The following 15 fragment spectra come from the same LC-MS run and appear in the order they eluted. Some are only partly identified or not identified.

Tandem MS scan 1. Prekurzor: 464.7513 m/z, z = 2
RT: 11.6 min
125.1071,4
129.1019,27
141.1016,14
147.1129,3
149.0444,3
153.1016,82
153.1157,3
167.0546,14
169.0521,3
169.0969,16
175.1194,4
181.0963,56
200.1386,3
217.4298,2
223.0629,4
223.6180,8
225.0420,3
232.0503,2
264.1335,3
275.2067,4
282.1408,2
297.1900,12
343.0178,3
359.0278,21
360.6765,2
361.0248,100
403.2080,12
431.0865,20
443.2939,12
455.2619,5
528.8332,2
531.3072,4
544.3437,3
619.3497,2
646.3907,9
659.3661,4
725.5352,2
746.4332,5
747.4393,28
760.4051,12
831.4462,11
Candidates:
* PATQKPMR [very likely, 90%]
Bonds covered: 6 of 7; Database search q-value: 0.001; Order not shown by the fragments: P6-M7
Fragment annotation:
141.1016 a2
169.0969 b2
175.1194 y1
403.2080 y3
531.3072 y4
659.3661 y5
760.4051 y6
831.4462 y7

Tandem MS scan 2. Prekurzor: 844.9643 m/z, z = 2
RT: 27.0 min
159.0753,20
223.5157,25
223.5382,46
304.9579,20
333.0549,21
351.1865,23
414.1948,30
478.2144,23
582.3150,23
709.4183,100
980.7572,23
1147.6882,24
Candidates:
* SPTGAQPAAAKPPPLSAK [toss-up, 60%]
Fragment annotation:
159.0753 int(TG)
414.1948 b5
709.4183 y7
1147.6882 y12

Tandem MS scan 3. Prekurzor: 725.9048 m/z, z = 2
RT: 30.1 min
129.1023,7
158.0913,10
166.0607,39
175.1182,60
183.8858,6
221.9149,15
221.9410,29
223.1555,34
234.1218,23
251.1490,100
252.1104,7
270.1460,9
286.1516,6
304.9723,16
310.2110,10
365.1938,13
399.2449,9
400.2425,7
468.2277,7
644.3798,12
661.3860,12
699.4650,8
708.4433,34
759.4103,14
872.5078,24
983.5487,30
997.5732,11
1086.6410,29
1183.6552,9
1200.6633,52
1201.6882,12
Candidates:
* LHNTIIDINNRK [very likely, 90%]
Bonds covered: 5 of 11; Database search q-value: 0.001; Order not shown by the fragments: L1-H2, T4-I5, I8-K12
Fragment annotation:
129.1023 y1-18
223.1555 a2
251.1490 b2
252.1104 int(HN)
365.1938 b3
399.2449 y3-18
644.3798 y5
759.4103 y6
872.5078 y7
1086.6410 y9
1183.6552 y10-17
1200.6633 y10

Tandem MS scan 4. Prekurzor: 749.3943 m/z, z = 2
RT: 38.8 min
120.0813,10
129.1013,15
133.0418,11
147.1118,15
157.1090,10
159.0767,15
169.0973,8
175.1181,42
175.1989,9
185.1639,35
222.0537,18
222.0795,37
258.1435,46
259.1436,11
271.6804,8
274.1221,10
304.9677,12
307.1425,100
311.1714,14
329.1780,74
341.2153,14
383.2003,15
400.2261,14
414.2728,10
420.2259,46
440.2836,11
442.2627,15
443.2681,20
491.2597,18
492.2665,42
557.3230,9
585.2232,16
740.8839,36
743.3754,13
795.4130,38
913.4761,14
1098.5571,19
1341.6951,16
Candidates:
* RLWEAVSGAQPAGR [very likely, 90%]
Bonds covered: 5 of 13; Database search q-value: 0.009; Order not shown by the fragments: L2-E4, A5-V6, S7-Q10, P11-G13
Fragment annotation:
157.1090 y1-18
175.1181 y1
383.2003 y4-17
400.2261 y4
740.8839 precursor-17^2+
743.3754 y8
913.4761 y10
1098.5571 b10
1341.6951 y13

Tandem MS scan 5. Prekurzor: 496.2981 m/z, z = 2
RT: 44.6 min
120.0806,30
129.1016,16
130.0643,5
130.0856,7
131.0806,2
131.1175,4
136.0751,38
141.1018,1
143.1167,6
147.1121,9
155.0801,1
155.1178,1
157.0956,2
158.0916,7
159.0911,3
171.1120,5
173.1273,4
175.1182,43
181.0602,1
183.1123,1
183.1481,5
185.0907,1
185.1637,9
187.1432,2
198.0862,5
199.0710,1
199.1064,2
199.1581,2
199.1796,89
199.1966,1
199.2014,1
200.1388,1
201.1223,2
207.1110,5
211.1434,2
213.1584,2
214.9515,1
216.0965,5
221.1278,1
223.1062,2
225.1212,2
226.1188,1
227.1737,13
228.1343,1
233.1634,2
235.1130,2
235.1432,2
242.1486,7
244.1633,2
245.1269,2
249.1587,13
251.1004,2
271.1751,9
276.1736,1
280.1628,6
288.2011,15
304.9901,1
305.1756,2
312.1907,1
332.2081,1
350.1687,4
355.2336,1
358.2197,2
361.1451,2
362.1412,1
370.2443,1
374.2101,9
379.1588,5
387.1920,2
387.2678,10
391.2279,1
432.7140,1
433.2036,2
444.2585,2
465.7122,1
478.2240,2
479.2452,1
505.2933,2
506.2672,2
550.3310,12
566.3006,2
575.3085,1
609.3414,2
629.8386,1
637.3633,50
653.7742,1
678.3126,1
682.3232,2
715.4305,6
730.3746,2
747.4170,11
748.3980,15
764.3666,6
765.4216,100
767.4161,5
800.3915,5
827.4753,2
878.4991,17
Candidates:
* IIQSYVLR [near certain, 99%]
Bonds covered: 7 of 7; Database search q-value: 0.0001; Order not shown by the fragments: none
Fragment annotation:
136.0751 Y immonium
158.0916 y1-17
175.1182 y1
185.1637 int(VL-28)
198.0862 int(QS-18)
199.1796 a2
213.1584 int(VL)
216.0965 int(QS)
223.1062 int(SY-28)
227.1737 b2
242.1486 int(IQ)
251.1004 int(SY)
271.1751 y2-17
288.2011 y2
350.1687 int(SYV)
355.2336 b3
361.1451 int(QSY-18)
370.2443 y3-17
374.2101 y6-18^2+
379.1588 int(QSY)
387.2678 y3
478.2240 int(QSYV)
550.3310 y4
637.3633 y5
747.4170 y6-18
748.3980 y6-17
765.4216 y6
878.4991 y7

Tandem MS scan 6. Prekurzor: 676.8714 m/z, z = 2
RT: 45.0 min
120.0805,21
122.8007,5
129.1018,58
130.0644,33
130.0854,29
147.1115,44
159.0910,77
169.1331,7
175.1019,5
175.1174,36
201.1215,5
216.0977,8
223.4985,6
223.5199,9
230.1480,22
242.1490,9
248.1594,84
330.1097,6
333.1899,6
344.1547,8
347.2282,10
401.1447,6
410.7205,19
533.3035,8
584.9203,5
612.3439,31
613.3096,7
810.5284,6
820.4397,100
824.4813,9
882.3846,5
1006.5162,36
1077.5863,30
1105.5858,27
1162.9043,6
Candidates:
* RGHVAALDWVTK [very likely, 90%]
Bonds covered: 4 of 11; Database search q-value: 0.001; Order not shown by the fragments: R1-D8
Fragment annotation:
129.1018 y1-18
130.0854 y1-17
147.1115 y1
159.0910 W immonium
201.1215 int(VT)
230.1480 y2-18
242.1490 int(VAA)
248.1594 y2
347.2282 y3
410.7205 b8^2+
533.3035 y4
820.4397 b8
1006.5162 b9
1077.5863 a10
1105.5858 b10

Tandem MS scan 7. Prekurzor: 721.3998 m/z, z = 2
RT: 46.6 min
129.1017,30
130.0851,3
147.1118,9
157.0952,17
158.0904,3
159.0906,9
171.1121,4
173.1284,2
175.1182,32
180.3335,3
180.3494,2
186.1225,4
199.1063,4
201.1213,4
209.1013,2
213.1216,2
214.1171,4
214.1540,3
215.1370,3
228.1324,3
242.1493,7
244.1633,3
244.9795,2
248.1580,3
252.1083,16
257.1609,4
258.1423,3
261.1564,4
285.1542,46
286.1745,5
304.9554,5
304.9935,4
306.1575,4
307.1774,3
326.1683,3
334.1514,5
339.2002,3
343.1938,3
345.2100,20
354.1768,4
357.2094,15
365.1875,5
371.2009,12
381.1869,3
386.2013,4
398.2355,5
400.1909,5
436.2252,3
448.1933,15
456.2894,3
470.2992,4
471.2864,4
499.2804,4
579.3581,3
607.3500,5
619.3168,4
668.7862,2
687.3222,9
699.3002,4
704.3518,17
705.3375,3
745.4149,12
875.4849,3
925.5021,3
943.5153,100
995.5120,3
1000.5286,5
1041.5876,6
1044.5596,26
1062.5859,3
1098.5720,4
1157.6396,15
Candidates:
* GVQLTPTPTSVVSR [very likely, 90%]
Bonds covered: 6 of 13; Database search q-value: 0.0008; Order not shown by the fragments: G1-V2, P6-T7, P8-S13
Fragment annotation:
129.1017 a2
157.0952 b2
158.0904 y1-17
171.1121 int(TP-28)
175.1182 y1
199.1063 int(TP)
214.1540 int(QL-28)
215.1370 int(LT)
228.1324 int(VQ)
242.1493 int(QL)
257.1609 a3
285.1542 b3
286.1745 int(SVV)
343.1938 int(QLT)
398.2355 b4
471.2864 a5
499.2804 b5
745.4149 y7
925.5021 y9-18
943.5153 y9
1044.5596 y10
1157.6396 y11

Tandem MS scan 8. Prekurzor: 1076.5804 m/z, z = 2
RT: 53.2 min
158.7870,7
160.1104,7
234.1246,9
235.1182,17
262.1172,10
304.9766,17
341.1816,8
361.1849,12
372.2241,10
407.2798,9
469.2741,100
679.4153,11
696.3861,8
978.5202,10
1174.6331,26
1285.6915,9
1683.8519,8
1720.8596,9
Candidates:
* NFVAPHLAQPVGNQPLPPGAK [very likely, 90%]
Bonds covered: 7 of 20; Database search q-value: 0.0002; Order not shown by the fragments: N1-F2, A4-Q9, P10-V11, G12-Q14, P15-L16, P18-K21
Fragment annotation:
234.1246 a2
235.1182 int(PH)
262.1172 b2
361.1849 b3
372.2241 y4
469.2741 y5
679.4153 y7
978.5202 b9
1174.6331 b11
1285.6915 y13-17

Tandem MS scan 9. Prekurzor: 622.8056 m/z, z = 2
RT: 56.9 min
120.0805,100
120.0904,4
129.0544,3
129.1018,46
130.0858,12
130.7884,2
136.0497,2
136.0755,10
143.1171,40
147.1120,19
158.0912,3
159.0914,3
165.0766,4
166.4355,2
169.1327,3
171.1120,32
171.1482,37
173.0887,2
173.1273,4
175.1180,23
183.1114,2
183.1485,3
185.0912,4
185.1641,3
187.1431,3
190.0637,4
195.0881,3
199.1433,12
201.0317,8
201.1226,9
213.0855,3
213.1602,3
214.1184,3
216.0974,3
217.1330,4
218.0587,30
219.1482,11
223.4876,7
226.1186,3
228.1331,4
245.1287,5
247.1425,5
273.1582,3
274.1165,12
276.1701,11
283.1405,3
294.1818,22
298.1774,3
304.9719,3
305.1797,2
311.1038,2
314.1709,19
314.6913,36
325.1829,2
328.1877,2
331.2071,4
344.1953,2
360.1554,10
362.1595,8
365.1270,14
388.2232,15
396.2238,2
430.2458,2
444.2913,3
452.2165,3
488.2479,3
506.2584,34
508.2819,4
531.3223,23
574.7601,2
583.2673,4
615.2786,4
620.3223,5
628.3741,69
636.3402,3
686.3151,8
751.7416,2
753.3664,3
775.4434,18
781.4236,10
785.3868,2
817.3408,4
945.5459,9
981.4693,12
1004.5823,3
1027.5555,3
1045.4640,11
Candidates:
* GC[Carbamidomethyl]FVFKPDFK [near certain, 99%]
Bonds covered: 6 of 9; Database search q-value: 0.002; Order not shown by the fragments: G1-C2, F5-K6, P7-D8
Fragment annotation:
120.0805 F immonium
129.1018 y1-18
130.0858 y1-17
147.1120 y1
190.0637 a2
218.0587 b2
276.1701 y2-18
294.1818 y2
360.1554 int(PDF)
365.1270 b3
488.2479 y4-18
506.2584 y4
781.4236 y6
1027.5555 y8

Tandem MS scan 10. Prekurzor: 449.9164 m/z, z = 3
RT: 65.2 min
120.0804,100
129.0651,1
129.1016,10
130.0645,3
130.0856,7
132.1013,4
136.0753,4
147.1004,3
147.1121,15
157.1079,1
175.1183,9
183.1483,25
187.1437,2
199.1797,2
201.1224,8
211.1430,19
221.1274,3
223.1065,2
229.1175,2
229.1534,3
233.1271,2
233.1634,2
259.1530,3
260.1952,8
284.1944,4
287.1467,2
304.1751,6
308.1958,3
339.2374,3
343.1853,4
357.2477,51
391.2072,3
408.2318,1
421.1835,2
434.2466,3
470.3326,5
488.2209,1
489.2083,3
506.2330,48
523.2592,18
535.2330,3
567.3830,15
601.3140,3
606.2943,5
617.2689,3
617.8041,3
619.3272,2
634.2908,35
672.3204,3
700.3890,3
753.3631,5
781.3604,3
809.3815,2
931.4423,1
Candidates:
* RFSDQFPLPLK [near certain, 99%]
Bonds covered: 9 of 10; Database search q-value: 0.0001; Order not shown by the fragments: R1-F2
Fragment annotation:
120.0804 F immonium
129.1016 y1-18
130.0856 y1-17
147.1121 y1
183.1483 int(PL-28)
211.1430 int(PL)
260.1952 y2
284.1944 y5^2+
287.1467 b2-17
304.1751 b2
308.1958 int(PLP)
339.2374 y3-18
357.2477 y3
391.2072 b3
470.3326 y4
488.2209 b4-18
489.2083 b4-17
506.2330 b4
567.3830 y5
601.3140 b10^2+
606.2943 a5
617.2689 b5-17
634.2908 b5
753.3631 a6
781.3604 b6

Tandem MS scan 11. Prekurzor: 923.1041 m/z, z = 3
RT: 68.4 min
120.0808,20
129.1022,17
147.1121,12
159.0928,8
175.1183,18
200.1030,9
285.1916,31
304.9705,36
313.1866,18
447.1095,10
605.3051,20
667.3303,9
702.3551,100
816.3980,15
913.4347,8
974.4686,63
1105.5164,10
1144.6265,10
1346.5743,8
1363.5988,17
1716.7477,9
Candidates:
* AAGLLGTNSVSFSQASGNMGTNPPTMTR [very likely, 90%]
Bonds covered: 9 of 27; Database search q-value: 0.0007; Order not shown by the fragments: A1-G3, L5-A15, S16-N18, G20-T21, P24-T27
Fragment annotation:
120.0808 F immonium
175.1183 y1
200.1030 b3
285.1916 a4
313.1866 b4
605.3051 y5
702.3551 y6
816.3980 y7
974.4686 y9
1105.5164 y10
1346.5743 y13-17
1363.5988 y13

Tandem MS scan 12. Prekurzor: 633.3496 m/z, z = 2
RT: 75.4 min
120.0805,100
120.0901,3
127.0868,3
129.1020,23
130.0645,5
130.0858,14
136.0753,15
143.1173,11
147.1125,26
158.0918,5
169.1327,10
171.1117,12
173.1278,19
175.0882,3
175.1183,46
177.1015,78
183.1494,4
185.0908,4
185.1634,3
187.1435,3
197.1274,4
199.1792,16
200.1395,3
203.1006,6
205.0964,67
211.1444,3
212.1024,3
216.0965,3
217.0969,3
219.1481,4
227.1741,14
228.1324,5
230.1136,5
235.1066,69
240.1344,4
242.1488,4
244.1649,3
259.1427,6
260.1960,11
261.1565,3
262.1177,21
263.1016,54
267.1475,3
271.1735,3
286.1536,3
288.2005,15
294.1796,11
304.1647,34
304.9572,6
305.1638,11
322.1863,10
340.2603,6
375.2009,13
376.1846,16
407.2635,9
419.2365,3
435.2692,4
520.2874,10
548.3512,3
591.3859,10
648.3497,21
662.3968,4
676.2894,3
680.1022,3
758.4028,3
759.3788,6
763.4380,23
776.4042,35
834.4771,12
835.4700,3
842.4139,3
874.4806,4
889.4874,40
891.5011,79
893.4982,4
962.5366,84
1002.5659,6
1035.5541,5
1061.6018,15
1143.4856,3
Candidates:
* GFVAGATNILFR [near certain, 99%]
Bonds covered: 10 of 11; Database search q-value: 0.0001; Order not shown by the fragments: G1-F2
Fragment annotation:
120.0805 F immonium
143.1173 int(VA-28)
158.0918 y1-17
171.1117 int(VA)
175.1183 y1
177.1015 a2
199.1792 int(IL-28)
200.1395 int(NI-28)
205.0964 b2
212.1024 int(GAT-18)
216.0965 int(TN)
227.1741 int(IL)
228.1324 int(NI)
230.1136 int(GAT)
261.1565 int(LF)
286.1536 b3-18
304.1647 b3
305.1638 y2-17
322.1863 y2
375.2009 b4
435.2692 y3
548.3512 y4
662.3968 y5
763.4380 y6
834.4771 y7
874.4806 y8-17
891.5011 y8
962.5366 y9
1061.6018 y10

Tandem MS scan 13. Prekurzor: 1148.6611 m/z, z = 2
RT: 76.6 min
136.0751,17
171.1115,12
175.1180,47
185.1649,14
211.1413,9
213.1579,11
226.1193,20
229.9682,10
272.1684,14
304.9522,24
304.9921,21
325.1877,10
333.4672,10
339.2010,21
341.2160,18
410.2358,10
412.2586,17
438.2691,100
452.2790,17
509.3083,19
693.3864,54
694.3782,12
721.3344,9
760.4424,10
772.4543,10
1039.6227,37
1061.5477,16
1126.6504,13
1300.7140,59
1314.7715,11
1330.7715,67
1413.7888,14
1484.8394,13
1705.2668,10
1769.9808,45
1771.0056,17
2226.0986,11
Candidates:
* VLAATAPTAGIPILQSVPSAPPPK [very likely, 90%]
Bonds covered: 7 of 23; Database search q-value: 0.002; Order not shown by the fragments: V1-L2, A3-A6, P7-I11, P12-V17, P18-S19, P22-K24
Fragment annotation:
171.1115 int(GI)
185.1649 a2
211.1413 int(IP)
213.1579 b2
339.2010 int(AGIP)
341.2160 y3
438.2691 y4
509.3083 y5
693.3864 y7
1330.7715 y13
1769.9808 y18
1771.0056 b19-17

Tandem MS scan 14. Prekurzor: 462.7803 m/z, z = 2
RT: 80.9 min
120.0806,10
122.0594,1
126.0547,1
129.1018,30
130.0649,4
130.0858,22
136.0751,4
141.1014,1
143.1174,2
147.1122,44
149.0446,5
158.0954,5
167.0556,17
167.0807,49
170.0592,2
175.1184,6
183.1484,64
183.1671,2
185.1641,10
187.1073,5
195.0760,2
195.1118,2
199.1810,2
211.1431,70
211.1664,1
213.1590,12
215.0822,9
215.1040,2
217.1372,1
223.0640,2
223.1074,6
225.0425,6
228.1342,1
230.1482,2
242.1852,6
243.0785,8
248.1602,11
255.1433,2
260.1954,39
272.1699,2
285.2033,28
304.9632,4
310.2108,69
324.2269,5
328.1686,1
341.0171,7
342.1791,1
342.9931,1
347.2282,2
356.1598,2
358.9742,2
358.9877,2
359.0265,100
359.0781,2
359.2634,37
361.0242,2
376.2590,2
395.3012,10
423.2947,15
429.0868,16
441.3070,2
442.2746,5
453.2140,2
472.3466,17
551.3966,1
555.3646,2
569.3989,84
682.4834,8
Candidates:
* [Gln->pyro-Glu]-QMLPIVLK [near certain, 99%]
Bonds covered: 6 of 7; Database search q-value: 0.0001; Order not shown by the fragments: Q1-M2
Fragment annotation:
129.1018 y1-18
130.0858 y1-17
147.1122 y1
215.0822 a2
242.1852 y2-18
243.0785 b2
260.1954 y2
285.2033 y5^2+
310.2108 int(PIV)
324.2269 int(LPI)
328.1686 a3
356.1598 b3
359.2634 y3
423.2947 int(LPIV)
453.2140 b4
472.3466 y4
569.3989 y5
682.4834 y6

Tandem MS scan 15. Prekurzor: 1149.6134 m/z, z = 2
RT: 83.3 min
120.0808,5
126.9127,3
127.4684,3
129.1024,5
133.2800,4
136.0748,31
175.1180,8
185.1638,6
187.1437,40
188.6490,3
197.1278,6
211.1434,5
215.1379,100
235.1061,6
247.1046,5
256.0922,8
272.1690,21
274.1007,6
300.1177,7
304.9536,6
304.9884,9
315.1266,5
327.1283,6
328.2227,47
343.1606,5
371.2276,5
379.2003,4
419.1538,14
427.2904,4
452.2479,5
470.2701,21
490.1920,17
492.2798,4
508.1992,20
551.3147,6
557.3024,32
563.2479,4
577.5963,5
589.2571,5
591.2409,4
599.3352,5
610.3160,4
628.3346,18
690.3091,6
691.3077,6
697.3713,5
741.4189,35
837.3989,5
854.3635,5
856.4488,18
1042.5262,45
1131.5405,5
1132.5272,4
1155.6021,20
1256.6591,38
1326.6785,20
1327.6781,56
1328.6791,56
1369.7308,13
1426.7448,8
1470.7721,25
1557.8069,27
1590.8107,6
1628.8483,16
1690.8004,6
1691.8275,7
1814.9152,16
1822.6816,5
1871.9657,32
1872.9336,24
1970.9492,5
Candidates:
* TLIVGGEASTLTIWDLASPTPR [near certain, 99%]
Bonds covered: 18 of 21; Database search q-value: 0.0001; Order not shown by the fragments: T1-L2, G6-E7, P19-T20
Fragment annotation:
175.1180 y1
187.1437 a2
197.1278 b2-18
215.1379 b2
272.1690 y2
315.1266 int(GGEA)
328.2227 b3
343.1606 int(VGGE)
427.2904 b4
470.2701 y4
557.3024 y5
628.3346 y6
741.4189 b8
856.4488 y8
1042.5262 y9
1155.6021 y10
1256.6591 y11
1369.7308 y12
1470.7721 y13
1557.8069 b15
1628.8483 y15
1814.9152 y17
1871.9657 y18

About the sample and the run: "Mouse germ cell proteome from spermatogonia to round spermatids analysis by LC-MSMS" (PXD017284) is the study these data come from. Sample: Mus musculus. The digestion used trypsin. Mass spectrometer: Q Exactive HF. Fragmentation method: HCD.